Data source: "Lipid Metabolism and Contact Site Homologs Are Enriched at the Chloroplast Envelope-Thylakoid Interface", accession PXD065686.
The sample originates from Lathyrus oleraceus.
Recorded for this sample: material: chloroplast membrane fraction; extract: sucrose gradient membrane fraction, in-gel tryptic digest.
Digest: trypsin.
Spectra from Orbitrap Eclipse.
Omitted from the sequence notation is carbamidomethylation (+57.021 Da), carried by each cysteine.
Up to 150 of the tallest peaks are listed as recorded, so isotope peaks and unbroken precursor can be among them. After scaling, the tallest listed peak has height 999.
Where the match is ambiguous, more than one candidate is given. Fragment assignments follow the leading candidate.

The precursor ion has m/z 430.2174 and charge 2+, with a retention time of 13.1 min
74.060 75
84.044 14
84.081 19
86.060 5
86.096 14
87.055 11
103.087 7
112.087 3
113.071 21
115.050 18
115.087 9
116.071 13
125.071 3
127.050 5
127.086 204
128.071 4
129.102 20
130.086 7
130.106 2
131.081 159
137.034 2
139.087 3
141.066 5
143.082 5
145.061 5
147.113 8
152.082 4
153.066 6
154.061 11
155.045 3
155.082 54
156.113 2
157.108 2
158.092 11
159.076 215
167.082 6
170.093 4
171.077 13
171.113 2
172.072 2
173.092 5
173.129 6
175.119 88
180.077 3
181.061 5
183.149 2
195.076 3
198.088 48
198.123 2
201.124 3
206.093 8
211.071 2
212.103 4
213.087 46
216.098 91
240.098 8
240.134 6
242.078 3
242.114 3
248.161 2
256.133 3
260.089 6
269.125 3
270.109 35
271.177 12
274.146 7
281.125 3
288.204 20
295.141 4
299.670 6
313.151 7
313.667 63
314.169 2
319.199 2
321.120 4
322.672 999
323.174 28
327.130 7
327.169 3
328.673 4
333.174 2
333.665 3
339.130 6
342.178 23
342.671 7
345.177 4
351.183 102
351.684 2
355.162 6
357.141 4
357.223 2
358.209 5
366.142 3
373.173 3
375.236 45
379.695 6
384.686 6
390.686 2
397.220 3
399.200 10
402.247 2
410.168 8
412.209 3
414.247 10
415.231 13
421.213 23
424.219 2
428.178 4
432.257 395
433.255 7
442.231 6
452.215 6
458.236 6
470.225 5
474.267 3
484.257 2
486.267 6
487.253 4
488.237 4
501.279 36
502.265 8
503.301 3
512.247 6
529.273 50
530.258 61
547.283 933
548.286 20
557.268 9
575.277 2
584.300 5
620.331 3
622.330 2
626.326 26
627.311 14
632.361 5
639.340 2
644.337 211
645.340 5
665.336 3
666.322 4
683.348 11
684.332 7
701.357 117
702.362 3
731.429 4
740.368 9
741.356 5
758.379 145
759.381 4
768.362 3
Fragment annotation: immonium T = 74.060, immonium K-NH3 = 84.081, a1 = 87.055, y1-H2O = 129.102, y1-NH3 = 130.086, y1-H2O 13C = 130.106, y1 = 147.113, b2-H2O = 198.088, internal-PD = 213.087, b2 = 216.098, y4^2 = 274.146, b3-H2O = 295.141, b3 = 313.151, y5-H2O^2 = 313.667, y5-H2O^2 13C = 314.169, y5^2 = 322.672, y5^2 13C = 323.174, b4-H2O = 410.168, y3-H2O = 414.247, y3-NH3 = 415.231, precursor-H2O^2 = 421.213, b4 = 428.178, y3 = 432.257, y4-H2O = 529.273, y4-NH3 = 530.258, y4 = 547.283, y4 13C = 548.286, y5-H2O = 626.326, y5-NH3 = 627.311, y5 = 644.337, y5 13C = 645.340
Proposed sequence: NTPDVWK
Match confidence: favoured